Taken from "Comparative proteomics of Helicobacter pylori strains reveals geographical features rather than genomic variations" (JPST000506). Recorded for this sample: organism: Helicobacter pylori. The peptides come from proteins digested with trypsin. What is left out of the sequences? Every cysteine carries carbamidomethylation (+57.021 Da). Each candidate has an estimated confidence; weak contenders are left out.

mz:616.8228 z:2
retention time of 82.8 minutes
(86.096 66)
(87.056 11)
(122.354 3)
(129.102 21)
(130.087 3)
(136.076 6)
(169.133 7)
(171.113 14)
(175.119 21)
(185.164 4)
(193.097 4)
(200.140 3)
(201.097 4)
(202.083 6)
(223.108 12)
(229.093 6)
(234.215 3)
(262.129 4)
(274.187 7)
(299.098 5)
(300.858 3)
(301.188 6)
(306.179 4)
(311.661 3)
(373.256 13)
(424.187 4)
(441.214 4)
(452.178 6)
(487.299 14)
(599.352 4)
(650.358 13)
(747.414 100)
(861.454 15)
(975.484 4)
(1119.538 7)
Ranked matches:
1. LGSNNPYNVVR [99%]
PTMs: none | Mass error: +0.1 ppm | Source protein: Small ribosomal subunit protein uS5 (rpsE, P66572)
Assignments: 175.119 -> y1 +R; 274.187 -> y2 +V; 373.256 -> y3 +V; 487.299 -> y4 +N; 650.358 -> y5 +Y; 747.414 -> y6 +P; 861.454 -> y7 +N; 171.113 -> b2 +LG; 201.097 -> int(NN-CO); 202.083 -> int(SN); 229.093 -> int(NN); 86.096 -> imm(L/I); 87.056 -> imm(N); 136.076 -> imm(Y)